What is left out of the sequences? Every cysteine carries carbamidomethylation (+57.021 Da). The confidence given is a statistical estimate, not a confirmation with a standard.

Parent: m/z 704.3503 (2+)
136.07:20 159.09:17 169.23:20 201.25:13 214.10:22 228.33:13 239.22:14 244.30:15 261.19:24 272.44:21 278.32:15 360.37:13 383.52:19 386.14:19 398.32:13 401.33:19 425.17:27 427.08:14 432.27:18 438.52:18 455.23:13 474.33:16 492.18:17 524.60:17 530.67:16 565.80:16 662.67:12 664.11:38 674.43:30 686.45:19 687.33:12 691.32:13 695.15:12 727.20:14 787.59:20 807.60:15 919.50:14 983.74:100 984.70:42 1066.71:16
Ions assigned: 474.33: y4 | 674.43: y6 +AE | 787.59: y7 +I | 983.74: y9 +PV | 565.80: y10 2+ +M[Oxidation] | 278.32: b2 +YN | 425.17: b3 +M[Oxidation] | 261.19: b2-NH3 | 984.70: y9 isotope
Suggested sequence: YNM[Oxidation]PVIAEAVER - high
Elemental formula: C61H98N16O20S
Monoisotopic mass: 1406.6864 Da
Error: -0.3 ppm
Matched intensity: 36%
Bond coverage: 5 of 11
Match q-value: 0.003
Precursor neutral mass: 1406.686 Da

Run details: Proteolysis: trypsin. MS/MS fragmentation: HCD. Low-resolution MS/MS; allow 0.5 m/z on fragment masses.